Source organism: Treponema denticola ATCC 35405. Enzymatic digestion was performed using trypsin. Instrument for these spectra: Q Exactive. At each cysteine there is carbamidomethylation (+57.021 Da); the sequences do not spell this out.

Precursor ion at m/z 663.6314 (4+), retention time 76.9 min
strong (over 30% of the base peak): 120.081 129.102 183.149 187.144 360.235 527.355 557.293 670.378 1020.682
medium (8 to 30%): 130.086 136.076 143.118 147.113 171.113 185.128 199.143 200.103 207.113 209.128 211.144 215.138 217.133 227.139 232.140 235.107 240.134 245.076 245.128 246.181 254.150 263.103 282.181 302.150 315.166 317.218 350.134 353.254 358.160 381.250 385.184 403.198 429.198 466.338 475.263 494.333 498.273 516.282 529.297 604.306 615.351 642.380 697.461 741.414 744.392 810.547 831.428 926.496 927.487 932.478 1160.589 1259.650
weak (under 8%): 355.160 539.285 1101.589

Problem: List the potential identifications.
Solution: {"KADELIAQGVSFDEKPLLGLPIAVK": "99%"}

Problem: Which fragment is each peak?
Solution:
- imm F, 120.081
- y_1-H2O, 129.102
- y_1-NH3, 130.086
- y_1, 147.113
- y_2, 246.181
- int PIA, 282.181
- b_3, 315.166
- y_3, 317.218
- int SFD, 350.134
- int DEL, 358.160
- int PLLG, 381.250
- int ADEL, 429.198
- int PLLGL, 494.333
- y_5, 527.355
- a_5, 529.297
- b_5-H2O, 539.285
- b_5, 557.293
- a_6, 642.380
- b_6, 670.378
- y_7, 697.461
- b_7, 741.414
- y_8, 810.547
- b_9, 926.496
- y_10, 1020.682

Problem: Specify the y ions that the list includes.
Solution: y1, y2, y3, y5, y7, y8 and y10.